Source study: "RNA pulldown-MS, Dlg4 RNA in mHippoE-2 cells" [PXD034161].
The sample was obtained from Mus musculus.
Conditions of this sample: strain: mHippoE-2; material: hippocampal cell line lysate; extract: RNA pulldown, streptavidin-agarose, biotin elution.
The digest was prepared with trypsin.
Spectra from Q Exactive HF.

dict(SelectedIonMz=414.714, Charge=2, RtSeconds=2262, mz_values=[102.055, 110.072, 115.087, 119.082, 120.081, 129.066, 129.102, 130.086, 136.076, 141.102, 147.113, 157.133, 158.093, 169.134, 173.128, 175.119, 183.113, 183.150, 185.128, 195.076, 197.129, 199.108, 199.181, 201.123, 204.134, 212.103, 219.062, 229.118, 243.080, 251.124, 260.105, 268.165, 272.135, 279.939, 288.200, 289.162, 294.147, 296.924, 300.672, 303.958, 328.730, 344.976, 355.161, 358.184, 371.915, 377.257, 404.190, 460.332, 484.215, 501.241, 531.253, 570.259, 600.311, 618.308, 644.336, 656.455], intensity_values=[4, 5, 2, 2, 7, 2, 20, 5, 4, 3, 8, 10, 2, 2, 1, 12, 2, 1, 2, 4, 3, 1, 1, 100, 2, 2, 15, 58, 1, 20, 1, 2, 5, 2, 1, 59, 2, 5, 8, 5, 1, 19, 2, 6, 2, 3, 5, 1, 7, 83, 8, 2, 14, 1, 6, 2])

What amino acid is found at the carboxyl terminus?
Arginine [R].

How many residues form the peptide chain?
Length: 7 residues.

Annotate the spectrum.
y1+	175.119
y2+	289.162
y3+	404.190
y4+	501.241
y4++	251.124
y5+	600.311
b2+	229.118
y1-NH3+	158.093
y2-NH3+	272.135
y4-NH3+	484.215
a2+	201.123
internal-VP-CO	169.134
internal-VP	197.129

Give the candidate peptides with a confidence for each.
#1 DLVPDNR	confident, 99%

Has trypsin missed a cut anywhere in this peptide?
No.

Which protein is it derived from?
RNA transcription, translation and transport factor protein (RTRAF, Q9CQE8), residues 101 to 107.

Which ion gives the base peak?
The signal at m/z 201.123 is annotated a2+: the first 2 residues (DL), charge 1+, minus CO.